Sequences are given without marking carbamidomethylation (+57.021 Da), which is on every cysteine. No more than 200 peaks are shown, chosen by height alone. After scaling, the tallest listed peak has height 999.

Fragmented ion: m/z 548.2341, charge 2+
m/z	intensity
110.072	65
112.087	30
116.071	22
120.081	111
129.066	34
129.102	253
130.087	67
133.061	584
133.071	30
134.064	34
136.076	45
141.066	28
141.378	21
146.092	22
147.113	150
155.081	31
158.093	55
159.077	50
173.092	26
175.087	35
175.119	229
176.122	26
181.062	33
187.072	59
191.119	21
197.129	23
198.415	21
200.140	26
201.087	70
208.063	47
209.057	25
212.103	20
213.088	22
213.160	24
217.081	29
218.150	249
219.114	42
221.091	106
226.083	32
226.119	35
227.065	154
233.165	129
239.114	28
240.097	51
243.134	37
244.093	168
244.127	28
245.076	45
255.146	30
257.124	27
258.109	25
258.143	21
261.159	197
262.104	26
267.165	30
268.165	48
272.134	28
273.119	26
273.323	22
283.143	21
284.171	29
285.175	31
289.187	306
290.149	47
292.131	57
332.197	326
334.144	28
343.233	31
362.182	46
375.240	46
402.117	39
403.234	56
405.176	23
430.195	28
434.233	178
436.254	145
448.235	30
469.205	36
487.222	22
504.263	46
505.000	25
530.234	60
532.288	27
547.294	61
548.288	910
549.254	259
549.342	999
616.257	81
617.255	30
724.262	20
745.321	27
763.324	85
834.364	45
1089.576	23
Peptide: ADDKGEFAEN, 0.99
Monoisotopic mass: 1094.4516 Da
Observed mass: 1094.454 Da
Matched peaks:
imm(F)	120.081
y(1)	133.061
y(1) isotope	134.064
a(2)	159.077
b(2)	187.072
y(2)-H2O	244.093
y(2)-NH3	245.076
y(2)	262.104
int. GEFA	405.176
b(4)	430.195
b(5)-H2O	469.205
b(5)	487.222
b(6)	616.257
b(6) isotope	617.255
b(7)-H2O	745.321
b(7)	763.324
b(8)	834.364

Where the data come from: The proteins underwent trypsin digestion. Mass spectrometer: Q Exactive. Fragmentation method: HCD.